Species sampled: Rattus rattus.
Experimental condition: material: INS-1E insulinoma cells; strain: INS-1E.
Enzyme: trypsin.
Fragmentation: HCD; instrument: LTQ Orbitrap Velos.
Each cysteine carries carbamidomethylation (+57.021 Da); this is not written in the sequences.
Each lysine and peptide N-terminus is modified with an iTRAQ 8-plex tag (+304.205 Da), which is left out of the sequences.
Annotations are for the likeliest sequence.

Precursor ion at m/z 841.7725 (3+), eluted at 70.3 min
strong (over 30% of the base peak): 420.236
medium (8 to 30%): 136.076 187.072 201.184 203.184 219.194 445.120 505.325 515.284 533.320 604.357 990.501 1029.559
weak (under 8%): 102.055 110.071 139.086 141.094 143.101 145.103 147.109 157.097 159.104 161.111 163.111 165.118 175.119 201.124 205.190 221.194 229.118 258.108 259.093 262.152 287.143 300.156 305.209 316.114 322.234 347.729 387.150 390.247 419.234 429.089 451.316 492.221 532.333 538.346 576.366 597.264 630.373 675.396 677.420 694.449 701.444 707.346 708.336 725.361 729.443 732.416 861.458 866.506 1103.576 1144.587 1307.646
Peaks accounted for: imm E at 102.055, imm Y at 136.076, int(GE) at 187.072, int(AGE) at 258.108, int(EE) at 259.093, whole tag at 305.209, int(GEE) at 316.114, y3++ at 347.729, int(AGEE) at 387.150, b1 at 420.236, y1 at 451.316, int(YGDR) at 492.221, a2 at 505.325, y6++ at 515.284, b2 at 533.320, y2 at 538.346, a3 at 576.366, b3 at 604.357, b4 at 675.396, y3-NH3 at 677.420, y3 at 694.449, b5 at 732.416, b6 at 861.458, b7 at 990.501, y6 at 1029.559, b8 at 1103.576, y7 at 1144.587, y8 at 1307.646
Sequences that fit:
- DIAAGEELLYDYGDRSK (secure, 99%)
Chemical formula: C97[13C]14H175N27[15N]2O37 | Precursor error: -6.2 ppm | Share of listed intensity explained: 58% | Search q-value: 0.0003 | Neutral mass: 2522.296 Da | Residues the ladder does not order: Y12-D14